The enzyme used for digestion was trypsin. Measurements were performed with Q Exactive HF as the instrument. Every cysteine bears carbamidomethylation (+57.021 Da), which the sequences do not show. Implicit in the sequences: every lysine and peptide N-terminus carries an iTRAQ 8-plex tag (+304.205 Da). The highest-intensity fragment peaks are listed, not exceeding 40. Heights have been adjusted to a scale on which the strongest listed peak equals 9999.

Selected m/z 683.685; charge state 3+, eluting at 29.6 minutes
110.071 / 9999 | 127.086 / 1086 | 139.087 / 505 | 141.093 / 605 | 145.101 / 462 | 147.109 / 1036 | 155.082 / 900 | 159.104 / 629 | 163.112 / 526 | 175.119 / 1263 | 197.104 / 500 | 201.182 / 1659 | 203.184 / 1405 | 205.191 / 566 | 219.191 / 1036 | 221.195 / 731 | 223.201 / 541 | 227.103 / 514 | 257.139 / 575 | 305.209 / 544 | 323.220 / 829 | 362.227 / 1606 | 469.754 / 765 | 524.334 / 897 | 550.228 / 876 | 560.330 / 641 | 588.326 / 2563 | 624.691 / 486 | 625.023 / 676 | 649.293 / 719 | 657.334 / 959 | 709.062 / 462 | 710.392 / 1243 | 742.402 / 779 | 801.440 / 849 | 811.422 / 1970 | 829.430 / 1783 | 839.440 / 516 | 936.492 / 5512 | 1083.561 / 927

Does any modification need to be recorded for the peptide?
No modification to report.

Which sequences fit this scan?
GPEPGSHFPEGEHVIR
Chance of being right: 99%

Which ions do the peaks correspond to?
110.071 is imm H, 936.492 is y8, 588.326 is b3, 811.422 is b6-H2O, 829.430 is b6, 362.227 is b1, 175.119 is y1, 710.392 is y6, 127.086 is internal PG-CO, 1083.561 is y9, 155.082 is internal PG, 524.334 is y4, 550.228 is internal PEGEH, 801.440 is a6, 742.402 is b5, 649.293 is internal PEGEHV, 560.330 is a3, 839.440 is y7, 227.103 is internal PE

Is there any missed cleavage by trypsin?
No missed cleavages.

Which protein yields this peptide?
Sushi repeat-containing protein SRPX2 (SRPX2, A0A452DJX2), residues 193 to 208.

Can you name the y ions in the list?
y1, y4, y6, y7, y8 and y9.

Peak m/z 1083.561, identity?
The signal at m/z 1083.561 corresponds to y9, namely the last 9 residues (FPEGEHVIR), charge 1+.